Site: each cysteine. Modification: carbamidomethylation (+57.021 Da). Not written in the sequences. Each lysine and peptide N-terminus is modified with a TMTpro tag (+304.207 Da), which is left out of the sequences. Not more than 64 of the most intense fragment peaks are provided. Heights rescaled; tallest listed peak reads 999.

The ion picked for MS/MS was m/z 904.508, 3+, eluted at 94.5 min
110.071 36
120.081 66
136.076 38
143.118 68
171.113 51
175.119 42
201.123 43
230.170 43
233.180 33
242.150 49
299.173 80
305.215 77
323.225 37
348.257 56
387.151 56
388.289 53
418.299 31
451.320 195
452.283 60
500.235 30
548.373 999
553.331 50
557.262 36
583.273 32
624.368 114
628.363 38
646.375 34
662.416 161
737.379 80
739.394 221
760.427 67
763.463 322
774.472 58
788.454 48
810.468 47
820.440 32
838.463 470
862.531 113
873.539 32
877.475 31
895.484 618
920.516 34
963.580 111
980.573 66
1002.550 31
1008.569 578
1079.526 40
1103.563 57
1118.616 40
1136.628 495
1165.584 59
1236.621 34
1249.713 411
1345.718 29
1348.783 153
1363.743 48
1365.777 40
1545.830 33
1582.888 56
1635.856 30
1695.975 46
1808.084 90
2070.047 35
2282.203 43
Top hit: FTAN(deam)VGIQIVGDDLTVTNPK - 99%
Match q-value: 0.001; Protein's organism: Rattus norvegicus; Observed mass: 2710.502 Da; Stretches of unproven order: G11-D13
Peak labels:
110.071 36 none
120.081 66 immonium F
136.076 38 none
143.118 68 int GI-CO
171.113 51 int GI
175.119 42 none
201.123 43 int TV
230.170 43 none
233.180 33 none
242.150 49 int IQ
299.173 80 int GIQ
305.215 77 cleaved tag
323.225 37 none
348.257 56 none
387.151 56 int VGDD
388.289 53 none
418.299 31 none
451.320 195 y1
452.283 60 b1
500.235 30 none
548.373 999 y2
553.331 50 b2
557.262 36 none
583.273 32 none
624.368 114 b3
628.363 38 none
646.375 34 none
662.416 161 y3
737.379 80 none
739.394 221 b4
760.427 67 none
763.463 322 y4
774.472 58 none
788.454 48 y12++
810.468 47 a5
820.440 32 none
838.463 470 b5
862.531 113 y5
873.539 32 none
877.475 31 b6-H2O
895.484 618 b6
920.516 34 none
963.580 111 y6
980.573 66 a7
1002.550 31 none
1008.569 578 b7
1079.526 40 none
1103.563 57 none
1118.616 40 b8-H2O
1136.628 495 b8
1165.584 59 none
1236.621 34 none
1249.713 411 b9
1345.718 29 y10-H2O
1348.783 153 b10
1363.743 48 y10
1365.777 40 none
1545.830 33 none
1582.888 56 none
1635.856 30 b13
1695.975 46 none
1808.084 90 none
2070.047 35 none
2282.203 43 none

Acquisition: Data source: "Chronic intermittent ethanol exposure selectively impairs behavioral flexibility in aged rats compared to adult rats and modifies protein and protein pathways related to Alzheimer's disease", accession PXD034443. Origin (species): Rattus norvegicus. Sample details: material: hippocampus; time: aged (70 weeks old at start); tmt mix: ethanol gavage and water gavage rats; fraction: 3. The enzyme used for digestion was trypsin. Note that the instrument was Q Exactive HF.